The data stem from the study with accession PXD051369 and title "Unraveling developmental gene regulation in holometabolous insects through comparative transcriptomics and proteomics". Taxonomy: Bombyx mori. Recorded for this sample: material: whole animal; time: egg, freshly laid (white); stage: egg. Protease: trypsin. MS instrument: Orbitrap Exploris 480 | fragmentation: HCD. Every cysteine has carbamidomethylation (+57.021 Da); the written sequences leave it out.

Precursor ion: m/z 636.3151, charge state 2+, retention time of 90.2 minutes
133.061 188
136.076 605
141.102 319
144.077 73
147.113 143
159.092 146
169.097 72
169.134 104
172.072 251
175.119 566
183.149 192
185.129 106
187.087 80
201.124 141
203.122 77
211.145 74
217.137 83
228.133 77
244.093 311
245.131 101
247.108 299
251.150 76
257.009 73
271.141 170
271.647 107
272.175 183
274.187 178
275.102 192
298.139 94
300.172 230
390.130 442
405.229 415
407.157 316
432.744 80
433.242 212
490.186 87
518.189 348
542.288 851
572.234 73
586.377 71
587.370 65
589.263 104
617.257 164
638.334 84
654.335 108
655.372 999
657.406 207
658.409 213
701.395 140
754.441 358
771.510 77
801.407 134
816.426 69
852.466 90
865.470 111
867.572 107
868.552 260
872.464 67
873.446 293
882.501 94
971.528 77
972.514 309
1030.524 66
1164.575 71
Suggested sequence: (pyro)-QYDQVLHMVR 0.99
Mods: cyclisation to pyroglutamate on the N-terminus; Formula: C56H86N16O16S; Calculated monoisotopic mass: 1270.6128 Da; Error: +2.2 ppm; Explained intensity: 54%; Cleavages seen: 8 of 9; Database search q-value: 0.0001
Fragment ions:
136.076 imm(Y)
175.119 y1
228.133 internal QV
244.093 internal DQ
247.108 a2
251.150 internal LH
274.187 y2
275.102 b2
390.130 b3
405.229 y3
407.157 internal YDQ
433.242 y7-NH3 2+
518.189 b4
542.288 y4
589.263 a5
617.257 b5
655.372 y5
754.441 y6
865.470 y7-NH3
882.501 y7